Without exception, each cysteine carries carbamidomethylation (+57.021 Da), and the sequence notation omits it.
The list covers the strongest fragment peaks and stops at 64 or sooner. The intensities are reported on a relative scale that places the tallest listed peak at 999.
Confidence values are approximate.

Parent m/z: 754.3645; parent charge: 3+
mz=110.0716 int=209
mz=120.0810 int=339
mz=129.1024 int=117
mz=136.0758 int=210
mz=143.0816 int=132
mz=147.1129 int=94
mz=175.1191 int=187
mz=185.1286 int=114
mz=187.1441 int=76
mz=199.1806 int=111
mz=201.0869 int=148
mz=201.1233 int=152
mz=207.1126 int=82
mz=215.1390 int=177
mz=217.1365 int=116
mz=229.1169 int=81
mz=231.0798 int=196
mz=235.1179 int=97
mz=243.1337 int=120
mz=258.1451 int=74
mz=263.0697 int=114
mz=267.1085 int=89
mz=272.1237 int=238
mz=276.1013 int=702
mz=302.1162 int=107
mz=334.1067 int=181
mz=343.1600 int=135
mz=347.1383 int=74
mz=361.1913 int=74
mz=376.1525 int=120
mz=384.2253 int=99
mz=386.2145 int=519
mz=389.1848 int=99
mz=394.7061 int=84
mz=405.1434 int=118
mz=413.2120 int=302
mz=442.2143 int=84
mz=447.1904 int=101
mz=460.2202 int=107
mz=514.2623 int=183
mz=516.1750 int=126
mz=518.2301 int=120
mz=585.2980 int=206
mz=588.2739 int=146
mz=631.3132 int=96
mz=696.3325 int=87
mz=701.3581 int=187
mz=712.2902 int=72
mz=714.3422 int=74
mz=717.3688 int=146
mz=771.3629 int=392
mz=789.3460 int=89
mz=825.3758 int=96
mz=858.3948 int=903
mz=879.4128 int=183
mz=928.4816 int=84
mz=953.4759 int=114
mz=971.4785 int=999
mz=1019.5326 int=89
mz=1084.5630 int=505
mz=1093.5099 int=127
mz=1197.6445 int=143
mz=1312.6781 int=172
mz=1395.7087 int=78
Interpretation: SGMLAAEAAM(ox)DLIISGEATHEK (confidence 0.99)
PTMs: oxidation on M10
Precursor error: +0.1 ppm
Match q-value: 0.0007
Ions assigned:
mz,ion
110.0716,immonium H
129.1024,y(1)-H2O
143.0816,internal-AA
147.1129,y(1)
185.1286,internal-LA
201.0869,internal-AE
201.1233,internal-IS
207.1126,y(3)^2
229.1169,internal-DL
258.1451,y(2)-H2O
263.0697,internal-M(ox)D
267.1085,internal-HE
272.1237,internal-AAE
276.1013,b(3)
334.1067,internal-AM(ox)D
343.1600,internal-AAEA
361.1913,a(4)
376.1525,internal-M(ox)DL
389.1848,b(4)
405.1434,internal-AAM(ox)D
413.2120,y(3)
442.2143,b(5)-H2O
447.1904,internal-AM(ox)DL
460.2202,b(5)
514.2623,y(4)
585.2980,y(5)
696.3325,y(6)-H2O
714.3422,y(6)
771.3629,y(7)
858.3948,y(8)
953.4759,y(9)-H2O
971.4785,y(9)
1084.5630,y(10)
1197.6445,y(11)
1312.6781,y(12)
1395.7087,y(13)-CH4SO

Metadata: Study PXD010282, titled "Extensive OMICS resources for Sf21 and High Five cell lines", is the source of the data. Species listed for the study: Spodoptera frugiperda and Trichoplusia ni. Sample conditions: strain: Sf21; material: cells; extract: tryptic peptides, high pH reversed-phase prefractionated; method: MaxQuant Andromeda peak list, HCD FTMS. Proteolytic enzyme: trypsin. Where isotope peaks gave a fragment's charge, it was converted to its singly charged m/z.